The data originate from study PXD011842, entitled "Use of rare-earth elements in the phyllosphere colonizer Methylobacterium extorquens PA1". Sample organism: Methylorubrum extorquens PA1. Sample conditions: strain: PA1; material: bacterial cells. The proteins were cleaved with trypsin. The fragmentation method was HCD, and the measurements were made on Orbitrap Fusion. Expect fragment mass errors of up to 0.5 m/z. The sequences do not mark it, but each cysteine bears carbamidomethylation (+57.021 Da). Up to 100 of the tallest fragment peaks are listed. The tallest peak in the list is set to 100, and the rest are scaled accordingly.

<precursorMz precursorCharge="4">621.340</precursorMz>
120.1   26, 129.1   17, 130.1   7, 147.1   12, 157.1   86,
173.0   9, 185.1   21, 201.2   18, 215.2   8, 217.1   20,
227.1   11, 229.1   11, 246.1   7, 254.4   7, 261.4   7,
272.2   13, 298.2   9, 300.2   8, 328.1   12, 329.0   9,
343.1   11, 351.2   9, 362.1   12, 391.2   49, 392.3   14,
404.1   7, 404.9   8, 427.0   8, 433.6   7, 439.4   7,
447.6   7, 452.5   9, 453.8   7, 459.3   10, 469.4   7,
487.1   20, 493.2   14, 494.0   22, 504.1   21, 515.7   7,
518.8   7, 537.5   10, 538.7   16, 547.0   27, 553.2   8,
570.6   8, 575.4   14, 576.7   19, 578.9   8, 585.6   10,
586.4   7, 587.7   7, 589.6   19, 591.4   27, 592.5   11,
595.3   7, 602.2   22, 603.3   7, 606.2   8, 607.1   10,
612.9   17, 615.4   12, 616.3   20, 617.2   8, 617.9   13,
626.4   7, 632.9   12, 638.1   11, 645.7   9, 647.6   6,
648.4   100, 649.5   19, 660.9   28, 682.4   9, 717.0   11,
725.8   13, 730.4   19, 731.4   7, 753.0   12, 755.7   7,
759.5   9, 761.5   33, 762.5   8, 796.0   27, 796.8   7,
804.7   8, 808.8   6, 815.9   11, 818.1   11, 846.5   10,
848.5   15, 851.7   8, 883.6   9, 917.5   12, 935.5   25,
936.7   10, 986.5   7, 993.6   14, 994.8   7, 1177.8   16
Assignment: AIDAAGHPALLFVDGVSSIGSLPFK
Confidence: 99%
Modifications: none
Formula: C115H180N28O33
Intensity explained: 38%
Cleavages seen: 12 of 24
Stretches of unproven order: A1-I2, A4-L10, V13-V16, S21-L22, P23-F24
Peak annotations: 147.1 -> y1; 391.2 -> y3; 591.4 -> y5; 648.4 -> y6; 761.5 -> y7; 848.5 -> y8; 935.5 -> y9; 185.1 -> b2; 300.2 -> b3; 917.5 -> b10; 515.7 -> b11(2+); 589.6 -> b12(2+); 818.1 -> b17(2+); 129.1 -> y1-H2O; 157.1 -> a2; 272.2 -> a3; 120.1 -> imm. F; 392.3 -> y3 iso1; 592.5 -> y5 iso1; 649.5 -> y6 iso1; 762.5 -> y7 iso1